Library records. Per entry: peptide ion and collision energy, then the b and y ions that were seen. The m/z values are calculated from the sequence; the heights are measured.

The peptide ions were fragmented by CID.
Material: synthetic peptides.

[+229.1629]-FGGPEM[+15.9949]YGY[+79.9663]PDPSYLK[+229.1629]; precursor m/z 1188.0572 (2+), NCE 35
376.276 6 y1
377.239 2 b1
434.260 1 b2
489.360 4 y2
491.282 2 b3
588.334 1 b4
652.423 4 y3
717.377 7 b5
836.508 100 y5
864.412 3 b6
942.920 1 y13++
951.535 2 y6
999.942 2 y15++
1027.476 4 b7
1048.588 13 y7
1084.497 4 b8
1327.527 10 b9
1348.639 4 y9
1511.702 2 y10
1539.606 50 b11
1658.737 2 y11
1884.833 1 y13
1998.876 2 y15
1999.839 3 b15

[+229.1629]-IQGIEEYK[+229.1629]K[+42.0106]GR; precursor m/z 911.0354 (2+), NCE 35
343.254 60 b1
402.246 26 y3
461.787 7 y5++
471.313 50 b2
526.309 8 y6++
528.334 56 b3
590.830 4 y7++
641.418 63 b4
647.372 3 y8++
675.883 18 y9++
710.416 21 b8++
739.912 30 y10++
759.504 32 y4
770.461 93 b5
795.469 49 b9++
823.980 41 b10++
899.504 45 b6
922.567 100 y5
1051.610 73 y6
1062.567 21 b7
1180.652 60 y7
1293.736 24 y8
1350.758 73 y9
1419.825 21 b8
1478.816 54 y10
1589.930 6 b9
1646.952 29 b10

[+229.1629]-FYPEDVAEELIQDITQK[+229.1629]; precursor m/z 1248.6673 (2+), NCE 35
376.276 11 y1
377.239 6 b1
504.334 11 y2
540.302 29 b2
605.382 28 y3
658.885 1 y9++
718.466 31 y4
723.406 3 y10++
766.397 18 b4
808.459 3 y12++
833.493 16 y5
881.424 100 b5
930.494 1 y14++
961.552 39 y6
979.020 4 y15++
980.493 21 b6
1051.530 16 b7
1074.636 29 y7
1180.572 18 b8
1187.720 25 y8
1309.615 28 b9
1316.762 12 y9
1422.699 36 b10
1445.805 14 y10
1516.842 31 y11
1535.783 25 b11
1615.910 95 y12
1663.842 2 b12
1730.937 10 y13
1778.869 26 b13
1859.980 2 y14
1891.953 5 b14
1957.033 28 y15
1993.000 2 b15

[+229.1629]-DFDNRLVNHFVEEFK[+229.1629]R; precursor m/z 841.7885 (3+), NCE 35
340.226 3 y3++
345.197 8 b1
404.748 6 y4++
439.222 1 b5++
469.269 1 y5++
492.266 3 b2
518.803 2 y6++
532.377 2 y2
545.298 2 b7++
592.337 4 y7++
602.320 4 b8++
607.292 55 b3
660.867 7 y8++
670.849 11 b9++
679.445 9 y3
717.888 7 y9++
721.335 25 b4
744.383 11 b10++
767.422 4 y10++
793.917 8 b11++
808.488 11 y4
823.964 16 y11++
858.439 9 b12++
877.437 3 b5
902.015 4 y12++
922.960 8 b13++
937.530 7 y5
959.036 100 y13++
990.521 2 b6
996.494 3 b14++
1016.550 2 y14++
1036.599 8 y6
1089.589 9 b7
1175.123 15 b15++
1183.667 50 y7
1203.632 2 b8
1320.726 2 y8
1340.691 2 b9
1434.769 2 y9
1715.870 1 b12
1844.913 1 b13

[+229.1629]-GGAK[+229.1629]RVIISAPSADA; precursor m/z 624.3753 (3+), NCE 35
460.204 16 y5
550.309 37 y11++
570.885 16 b7++
670.943 37 b9++
706.461 100 b10++
798.503 74 b12++
834.022 68 b13++
891.536 26 b14++